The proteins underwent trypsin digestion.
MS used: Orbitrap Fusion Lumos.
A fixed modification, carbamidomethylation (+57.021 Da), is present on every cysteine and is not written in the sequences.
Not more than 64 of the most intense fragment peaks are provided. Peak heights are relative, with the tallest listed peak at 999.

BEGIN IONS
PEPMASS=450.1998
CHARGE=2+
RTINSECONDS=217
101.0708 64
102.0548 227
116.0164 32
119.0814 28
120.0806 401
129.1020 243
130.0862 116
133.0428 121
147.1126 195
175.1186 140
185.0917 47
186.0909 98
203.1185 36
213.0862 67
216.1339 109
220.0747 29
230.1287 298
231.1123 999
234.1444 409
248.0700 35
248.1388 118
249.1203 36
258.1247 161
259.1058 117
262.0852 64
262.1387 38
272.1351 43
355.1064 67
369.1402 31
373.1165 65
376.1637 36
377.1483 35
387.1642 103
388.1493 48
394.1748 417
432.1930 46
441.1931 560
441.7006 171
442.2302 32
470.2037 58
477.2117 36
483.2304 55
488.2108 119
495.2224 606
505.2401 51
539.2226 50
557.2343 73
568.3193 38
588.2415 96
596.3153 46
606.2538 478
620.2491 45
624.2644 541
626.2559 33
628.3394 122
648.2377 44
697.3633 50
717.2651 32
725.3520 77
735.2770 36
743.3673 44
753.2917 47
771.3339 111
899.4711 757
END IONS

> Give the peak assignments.
147.11 [y_1], 234.14 [y_2], 394.17 [y_3], 495.22 [y_4], 624.26 [y_5], 771.33 [y_6], 753.29 [b_6], 129.10 [y_1-H2O], 130.09 [y_1-NH3], 216.13 [y_2-H2O], 376.16 [y_3-H2O], 377.15 [y_3-NH3], 477.21 [y_4-H2O], 606.25 [y_5-H2O], 258.12 [b_2-H2O], 259.11 [b_2-NH3], 387.16 [b_3-H2O], 388.15 [b_3-NH3], 488.21 [b_4-H2O], 648.24 [b_5-H2O], 735.28 [b_6-H2O], 101.07 [a_1], 248.14 [a_2], 441.19 [precursor-H2O^2], 220.07 [internal CS-CO], 248.07 [internal CS], 262.09 [internal TC], 102.05 [Imm-E], 120.08 [Imm-F], 133.04 [Imm-C(cam)]

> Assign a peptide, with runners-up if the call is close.
QFETCSK
Conf.: 0.99
Another precursor seems to contribute: RDGPGLER (2+, m/z 450.24): 175.12 [y_1], 272.14 [b_2], 483.23 [b_5], 596.32 [b_6], 628.34 [y_6], 725.35 [b_7], 743.37 [y_7]